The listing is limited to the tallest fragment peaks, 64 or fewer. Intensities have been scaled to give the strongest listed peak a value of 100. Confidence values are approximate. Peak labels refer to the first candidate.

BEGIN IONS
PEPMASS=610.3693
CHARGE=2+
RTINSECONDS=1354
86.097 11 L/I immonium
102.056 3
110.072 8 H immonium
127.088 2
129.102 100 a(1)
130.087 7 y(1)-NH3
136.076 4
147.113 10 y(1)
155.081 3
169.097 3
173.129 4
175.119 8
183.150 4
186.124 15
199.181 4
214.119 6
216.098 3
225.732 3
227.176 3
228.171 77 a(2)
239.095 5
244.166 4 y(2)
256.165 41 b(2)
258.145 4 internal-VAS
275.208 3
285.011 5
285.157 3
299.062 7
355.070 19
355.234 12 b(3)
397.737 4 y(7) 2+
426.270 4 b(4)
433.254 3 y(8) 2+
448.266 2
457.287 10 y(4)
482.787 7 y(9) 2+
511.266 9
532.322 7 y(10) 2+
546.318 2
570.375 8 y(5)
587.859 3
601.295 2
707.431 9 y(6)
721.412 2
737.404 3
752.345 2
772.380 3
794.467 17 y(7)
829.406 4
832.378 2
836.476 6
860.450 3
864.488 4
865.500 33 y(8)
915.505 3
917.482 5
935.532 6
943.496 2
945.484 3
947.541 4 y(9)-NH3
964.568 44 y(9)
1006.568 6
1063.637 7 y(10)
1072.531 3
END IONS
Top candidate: (+57.02)-VVVASHLGRPK
Posterior probability: 75%
Neutral mass: 1218.724 Da

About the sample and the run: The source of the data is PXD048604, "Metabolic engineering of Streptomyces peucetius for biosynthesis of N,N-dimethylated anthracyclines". Sample species: Streptomyces peucetius subsp. caesius. The proteins had been digested by trypsin. Acquired on Q Exactive HF with HCD.